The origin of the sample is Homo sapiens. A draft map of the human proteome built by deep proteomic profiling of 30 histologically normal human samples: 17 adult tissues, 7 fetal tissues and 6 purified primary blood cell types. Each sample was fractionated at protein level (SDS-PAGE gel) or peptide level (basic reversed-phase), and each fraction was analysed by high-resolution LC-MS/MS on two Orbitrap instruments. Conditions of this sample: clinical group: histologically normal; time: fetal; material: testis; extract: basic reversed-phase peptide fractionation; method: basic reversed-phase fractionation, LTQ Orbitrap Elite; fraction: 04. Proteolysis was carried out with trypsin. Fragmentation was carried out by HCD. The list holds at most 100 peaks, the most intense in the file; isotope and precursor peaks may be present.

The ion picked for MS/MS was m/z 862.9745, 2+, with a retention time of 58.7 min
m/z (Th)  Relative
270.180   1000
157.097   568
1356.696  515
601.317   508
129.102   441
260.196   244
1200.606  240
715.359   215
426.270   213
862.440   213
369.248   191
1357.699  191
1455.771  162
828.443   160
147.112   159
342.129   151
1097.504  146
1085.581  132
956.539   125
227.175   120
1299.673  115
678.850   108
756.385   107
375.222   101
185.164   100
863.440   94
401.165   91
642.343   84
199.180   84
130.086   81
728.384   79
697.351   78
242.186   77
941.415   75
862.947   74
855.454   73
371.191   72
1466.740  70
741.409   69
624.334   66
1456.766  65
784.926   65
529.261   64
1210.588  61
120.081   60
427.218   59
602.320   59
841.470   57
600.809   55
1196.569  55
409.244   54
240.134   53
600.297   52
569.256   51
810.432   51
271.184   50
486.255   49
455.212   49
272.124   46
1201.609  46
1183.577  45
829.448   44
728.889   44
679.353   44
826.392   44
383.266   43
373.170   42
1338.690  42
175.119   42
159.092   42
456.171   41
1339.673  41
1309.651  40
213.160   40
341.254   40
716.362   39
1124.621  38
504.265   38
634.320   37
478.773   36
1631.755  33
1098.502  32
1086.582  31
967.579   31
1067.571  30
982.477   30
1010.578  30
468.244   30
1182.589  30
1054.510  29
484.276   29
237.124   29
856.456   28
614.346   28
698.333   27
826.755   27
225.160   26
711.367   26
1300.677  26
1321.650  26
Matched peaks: 147.112 (y1), 260.196 (y2), 375.222 (y3), 504.265 (y4), 601.317 (y5), 715.359 (y6), 828.443 (y7), 956.539 (y8), 478.773 (y8++), 1085.581 (y9), 1200.606 (y10), 600.809 (y10++), 1299.673 (y11), 1356.696 (y12), 678.850 (y12++), 1455.771 (y13), 728.384 (y13++), 784.926 (y14++), 157.097 (b1), 270.180 (b2), 369.248 (b3), 426.270 (b4), 1010.578 (b9), 1124.621 (b10), 130.086 (y1-NH3), 486.255 (y4-H2O), 697.351 (y6-H2O), 698.333 (y6-NH3), 810.432 (y7-H2O), 1067.571 (y9-H2O), 1182.589 (y10-H2O), 1183.577 (y10-NH3), 1338.690 (y12-H2O), 1339.673 (y12-NH3), 129.102 (a1), 242.186 (a2), 341.254 (a3), 185.164 (internal LV-CO), 213.160 (internal LV), 272.124 (internal GVD), 342.129 (internal PED), 371.191 (internal VGVD), 373.170 (internal DEK), 401.165 (internal GVDE), 455.212 (internal PEDI), 456.171 (internal NPED), 271.184 (b2 isotope), 602.320 (y5 isotope), 679.353 (y12++ isotope), 716.362 (y6 isotope), 728.889 (y13++ isotope), 829.448 (y7 isotope), 1086.582 (y9 isotope), 1201.609 (y10 isotope), 1300.677 (y11 isotope), 1357.699 (y12 isotope), 1456.766 (y13 isotope)
Proposed sequence: [Carbamyl]-LLVGVDEKLNPEDIK [99%]
Chemical formula: C76H129N19O26; Precursor mass error: -0.7 ppm; Matched intensity: 75%; Taxon: Homo sapiens; Observed mass: 1723.934 Da